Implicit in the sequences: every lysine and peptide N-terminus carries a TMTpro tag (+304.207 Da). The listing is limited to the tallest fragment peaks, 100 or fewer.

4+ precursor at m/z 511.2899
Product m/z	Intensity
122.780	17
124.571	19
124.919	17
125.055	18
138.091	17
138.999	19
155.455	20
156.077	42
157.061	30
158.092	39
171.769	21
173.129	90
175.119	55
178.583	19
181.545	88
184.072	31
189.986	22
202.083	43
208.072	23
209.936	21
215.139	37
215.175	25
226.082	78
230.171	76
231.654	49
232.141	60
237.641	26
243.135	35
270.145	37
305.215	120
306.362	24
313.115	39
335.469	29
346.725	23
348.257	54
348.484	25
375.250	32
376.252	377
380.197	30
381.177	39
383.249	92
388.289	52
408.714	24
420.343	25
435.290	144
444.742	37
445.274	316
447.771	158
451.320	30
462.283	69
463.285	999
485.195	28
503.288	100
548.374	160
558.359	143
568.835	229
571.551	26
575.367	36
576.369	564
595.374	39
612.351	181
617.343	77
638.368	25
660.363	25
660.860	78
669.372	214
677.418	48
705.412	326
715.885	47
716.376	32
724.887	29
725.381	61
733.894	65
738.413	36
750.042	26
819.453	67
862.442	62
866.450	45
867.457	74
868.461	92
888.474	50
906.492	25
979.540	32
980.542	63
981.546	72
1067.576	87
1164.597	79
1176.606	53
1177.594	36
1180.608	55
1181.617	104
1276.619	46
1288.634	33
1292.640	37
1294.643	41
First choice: ASLENSLEETKGR (prob. 99%)
Modifications: only the fixed ones
Precursor error: +0.2 ppm
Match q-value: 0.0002
Neutral mass: 2041.130 Da
Residues whose order the peaks leave open: L7-E8, T10-K11
Matched peaks: b2+ 463.285, b3+ 576.369, b1+ 376.252, b4+ 705.412, b2-H2O+ 445.274, y7++ 568.835, y9++ 669.372, y8++ 612.351, a3+ 548.374, y5++ 447.771, a2+ 435.290, b3-H2O+ 558.359, intact tag 305.215, y6-H2O++ 503.288, y4++ 383.249, y9-NH3++ 660.860, b5+ 819.453, y10++ 733.894, y10-NH3++ 725.381, y2+ 232.141, y1+ 175.119, a1+ 348.257, b6-H2O+ 888.474, a4+ 677.418, int. NS 202.083, y1-NH3+ 158.092, int. LE-CO 215.139, int. LE 243.135, int. NS-H2O 184.072, y10-H2O++ 724.887, b6+ 906.492, y9-H2O++ 660.363

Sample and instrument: The analysed material came from Mus musculus. Recorded for this sample: strain: Ts65Dn x B6C3F1 offspring; material: cerebral cortex synaptic fraction; extract: Triton-insoluble synaptic fraction. enzyme=trypsin. Data acquired on Orbitrap Fusion.